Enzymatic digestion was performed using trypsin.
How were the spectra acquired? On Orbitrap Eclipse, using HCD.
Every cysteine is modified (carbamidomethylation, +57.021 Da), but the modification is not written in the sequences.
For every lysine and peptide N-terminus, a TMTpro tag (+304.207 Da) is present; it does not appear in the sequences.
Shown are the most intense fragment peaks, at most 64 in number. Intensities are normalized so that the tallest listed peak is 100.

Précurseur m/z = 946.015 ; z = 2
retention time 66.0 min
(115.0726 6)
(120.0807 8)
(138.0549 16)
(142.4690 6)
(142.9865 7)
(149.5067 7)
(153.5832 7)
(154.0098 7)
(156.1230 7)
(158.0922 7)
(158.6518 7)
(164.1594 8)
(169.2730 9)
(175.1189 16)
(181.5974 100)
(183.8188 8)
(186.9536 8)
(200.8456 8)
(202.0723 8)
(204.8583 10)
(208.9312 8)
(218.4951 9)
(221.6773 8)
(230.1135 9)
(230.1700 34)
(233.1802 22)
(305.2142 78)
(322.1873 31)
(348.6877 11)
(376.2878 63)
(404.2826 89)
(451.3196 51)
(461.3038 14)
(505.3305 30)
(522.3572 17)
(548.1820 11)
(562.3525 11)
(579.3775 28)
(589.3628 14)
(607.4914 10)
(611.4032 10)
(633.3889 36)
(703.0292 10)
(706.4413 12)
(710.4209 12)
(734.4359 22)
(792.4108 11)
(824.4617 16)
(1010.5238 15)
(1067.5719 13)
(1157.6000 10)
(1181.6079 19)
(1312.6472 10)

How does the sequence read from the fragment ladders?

The precursor, m/z 946.015 with charge state 2+, has neutral mass 1890.015 Da.

The y series goes from the C-terminus, and its starting value is water plus a proton (19.018):
y1 451.3196: +432.3018 = K(+304.21)
y2 579.3775: +128.0579 = Q
y3 710.4209: +131.0434 = M
y4 824.4617: +114.0408 = N
y(n) 1010.5238: +186.0621 = perhaps W, or A + D, or E + G (order unknown)
y(n) 1157.6000: +147.0762 = F
Whole peptide (MH+) minus the last y ion: 733.42 = an open gap

b series, N-terminal residue first, counted from a proton (1.007):
b1 404.2826: +403.2753 = V with the terminal +304.21
b2 505.3305: +101.0479 = T
b3 633.3889: +128.0584 = Q
b4 734.4359: +101.0470 = T
b(n) 1067.5719: +333.1360 = perhaps F + W (order unknown)
b(n) 1181.6079: +114.0360 = N
b(n) 1312.6472: +131.0393 = M
Remaining mass between the last b ion and MH+ - H2O: 560.36 = perhaps K(+304.21) + Q (order unknown)

Combined: VTQTF<gap 186.0621>NMQK. These steps give only the mass of each gap.

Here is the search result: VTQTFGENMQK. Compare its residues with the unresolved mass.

186.0621: GE, 186.064 by calculation
Its calculated mass is 1890.017 Da, and the precursor gives 1890.015.

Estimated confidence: almost certain, 99%
Peak annotations: [(404.2826, "b1+"), (305.2142, "tag ion"), (376.2878, "a1+"), (451.3196, "y1+"), (633.3889, "b3+"), (505.3305, "b2+"), (579.3775, "y2+"), (734.4359, "b4+"), (1181.6079, "b8+"), (824.4617, "y4+"), (1010.5238, "y6+"), (1067.5719, "b7+"), (710.4209, "y3+"), (706.4413, "a4+"), (562.3525, "y2-NH3+"), (1157.6000, "y7+"), (1312.6472, "b9+"), (230.1135, "internal-TQ"), (120.0807, "immonium F")]